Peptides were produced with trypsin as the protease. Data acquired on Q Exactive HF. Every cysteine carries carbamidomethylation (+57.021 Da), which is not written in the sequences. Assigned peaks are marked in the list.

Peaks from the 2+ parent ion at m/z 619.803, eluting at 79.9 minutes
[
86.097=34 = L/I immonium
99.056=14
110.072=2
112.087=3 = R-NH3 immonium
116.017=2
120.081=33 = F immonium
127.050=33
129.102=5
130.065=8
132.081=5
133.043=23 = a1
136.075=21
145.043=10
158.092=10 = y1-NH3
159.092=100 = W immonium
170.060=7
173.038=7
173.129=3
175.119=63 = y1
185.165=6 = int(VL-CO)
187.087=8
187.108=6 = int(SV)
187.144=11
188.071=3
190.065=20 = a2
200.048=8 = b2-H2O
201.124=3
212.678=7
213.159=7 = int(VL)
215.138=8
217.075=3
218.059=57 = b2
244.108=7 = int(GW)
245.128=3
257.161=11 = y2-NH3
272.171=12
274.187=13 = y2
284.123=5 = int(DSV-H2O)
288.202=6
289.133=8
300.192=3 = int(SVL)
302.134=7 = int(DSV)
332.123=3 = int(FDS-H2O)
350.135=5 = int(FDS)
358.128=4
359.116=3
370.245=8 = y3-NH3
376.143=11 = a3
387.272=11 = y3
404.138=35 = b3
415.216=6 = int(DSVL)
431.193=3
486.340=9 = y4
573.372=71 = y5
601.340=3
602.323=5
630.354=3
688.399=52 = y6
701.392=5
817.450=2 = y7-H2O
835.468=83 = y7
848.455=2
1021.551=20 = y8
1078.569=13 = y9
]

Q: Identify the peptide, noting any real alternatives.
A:
1. CGWFDSVLVR (high, 99%)